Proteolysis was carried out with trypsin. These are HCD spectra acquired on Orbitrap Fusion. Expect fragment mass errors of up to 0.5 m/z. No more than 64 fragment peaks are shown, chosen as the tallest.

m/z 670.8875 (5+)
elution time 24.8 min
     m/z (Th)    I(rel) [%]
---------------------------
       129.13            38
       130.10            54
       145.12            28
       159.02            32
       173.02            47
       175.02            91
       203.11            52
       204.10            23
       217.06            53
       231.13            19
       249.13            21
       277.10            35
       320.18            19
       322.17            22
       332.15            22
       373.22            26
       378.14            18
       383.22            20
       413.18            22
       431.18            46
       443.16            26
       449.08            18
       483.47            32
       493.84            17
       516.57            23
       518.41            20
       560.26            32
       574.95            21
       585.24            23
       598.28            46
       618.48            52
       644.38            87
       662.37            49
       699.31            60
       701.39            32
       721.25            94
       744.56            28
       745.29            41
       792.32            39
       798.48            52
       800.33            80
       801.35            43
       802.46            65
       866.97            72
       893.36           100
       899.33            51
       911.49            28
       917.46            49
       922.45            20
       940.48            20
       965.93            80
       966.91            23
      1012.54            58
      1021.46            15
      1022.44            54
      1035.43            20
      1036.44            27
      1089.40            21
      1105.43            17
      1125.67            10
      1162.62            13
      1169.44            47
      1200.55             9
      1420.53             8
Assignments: 383.22 is y3+ +HAR | 598.28 is y5+ +SQ | 699.31 is y6+ +T | 800.33 is y7+ +T | 899.33 is y8+ +V | 1036.44 is y9+ +H | 701.39 is y12++ +SDY | 802.46 is y14++ +DS | 866.97 is y15++ +E | 917.46 is y16++ +T | 965.93 is y17++ +P | 644.38 is y17+++ | 203.11 is b2+ +MA | 332.15 is b3+ +E | 231.13 is b4++ +E | 1105.43 is b9+ | 1021.46 is y18-H2O++ | 443.16 is b4-H2O+ | 175.02 is y1+ or a2+ | 1420.53 is b12+ or b25++ | 159.02 is immonium W | 801.35 is y7+ M+1
Candidate: MAEENKWTDN[+0.9840]AEPTEDSSDYHVTTSQHAR 65%; else MAEEN[+0.9840]KWTDNAEPTEDSSDYHVTTSQHAR 20%
The doubt is over which residue is modified.